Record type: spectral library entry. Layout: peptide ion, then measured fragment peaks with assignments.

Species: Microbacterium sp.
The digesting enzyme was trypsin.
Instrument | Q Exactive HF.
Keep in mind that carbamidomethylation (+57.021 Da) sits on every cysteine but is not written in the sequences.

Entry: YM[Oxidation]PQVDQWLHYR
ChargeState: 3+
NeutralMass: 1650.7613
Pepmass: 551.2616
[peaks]
230.081; 100.0
136.076; 43.8 [imm Y]
226.119; 35.1
173.092; 27.5
145.097; 26.1
120.081; 24.9
929.551; 21.6
175.119; 20.0 [y1]
787.465; 17.8
115.087; 17.4
1116.554; 15.9 [y8]
858.504; 14.4
244.129; 13.5
215.138; 13.5
1017.493; 12.8 [y7]
475.241; 10.8 [y3]
559.358; 10.8
338.183; 10.7 [y2]
129.102; 10.6
219.113; 10.2
588.327; 10.0 [y4]
440.214; 10.0 [internal PQVD]
159.092; 10.0 [imm W]
198.124; 9.9
902.465; 9.6 [y6]
460.288; 9.1
672.441; 8.9
859.492; 8.3
746.402; 7.7
617.359; 7.6
774.402; 7.6 [y5]
325.187; 7.1 [internal PQV]
243.133; 6.4
311.106; 4.1 [b2]
247.108; 4.1 [b2-CH4SO]
136.039; 3.6
119.050; 3.4
518.292; 3.4
187.071; 3.3
185.164; 3.2
//
Probability: 99%

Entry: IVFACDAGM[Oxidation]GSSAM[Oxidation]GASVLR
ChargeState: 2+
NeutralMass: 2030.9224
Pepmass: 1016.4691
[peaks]
213.160; 100.0 [b2]
1051.523; 67.6 [y11]
185.165; 67.5 [a2]
1191.581; 57.6 [y13-CH4SO]
1255.571; 51.5 [y13]
1262.619; 51.2 [y14-CH4SO]
360.228; 49.8 [b3]
1377.637; 44.8 [y15-CH4SO]
175.120; 43.3 [y1]
602.357; 27.8 [y6]
987.525; 27.7 [y11-CH4SO]
474.305; 26.2 [y4]
1537.652; 24.6
1441.657; 21.0 [y15]
907.467; 20.7 [y9]
288.205; 20.5 [y2]
1601.676; 20.3 [y16]
1326.607; 18.5 [y14]
347.103; 18.4 [internal ACD]
431.265; 16.6 [b4]
//
Probability: 99%

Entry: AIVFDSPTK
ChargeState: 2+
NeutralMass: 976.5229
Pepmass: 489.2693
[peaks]
157.134; 100.0 [a2]
86.097; 48.2 [imm L/I]
185.129; 44.7 [b2]
793.410; 33.7 [y7]
694.341; 29.1 [y6]
72.082; 25.6 [imm V]
345.214; 24.9 [y3]
432.247; 18.2 [y4]
547.272; 11.5 [y5]
159.113; 8.4
129.102; 7.7 [y1-H2O]
219.148; 7.7 [internal VF-CO]
147.113; 7.6 [y1]
120.081; 7.3 [imm F]
70.066; 7.1 [imm P]
136.076; 5.8
248.161; 5.3 [y2]
185.165; 4.3
199.109; 3.8 [internal PT]
284.199; 2.5 [b3]
175.119; 2.2
247.144; 2.2 [internal VF]
143.118; 2.0
327.206; 1.9 [y3-H2O]
449.206; 1.8 [internal VFDS]
414.236; 1.6 [y4-H2O]
84.081; 1.6 [imm K-NH3]
676.335; 1.5 [y6-H2O]
185.093; 1.5 [internal SP]
310.177; 1.4
127.688; 1.3
216.553; 1.3
//
Probability: 99%

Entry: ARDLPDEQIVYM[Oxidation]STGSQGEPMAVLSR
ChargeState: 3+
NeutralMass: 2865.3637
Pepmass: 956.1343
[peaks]
773.436; 100.0 [y7]
959.503; 66.8 [y9]
1137.593; 50.6 [b10]
375.235; 45.5 [y3]
925.442; 45.1 [b8]
1231.609; 44.3 [y12]
1038.531; 34.7 [b9]
262.151; 22.1 [y2]
1300.663; 21.2 [b11]
1420.687; 17.5 [y14 13C]
1332.652; 16.0 [y13]
545.346; 15.6 [y5]
1419.674; 15.5 [y14]
1039.515; 14.2
1087.541; 13.8 [y10]
//
Probability: 90%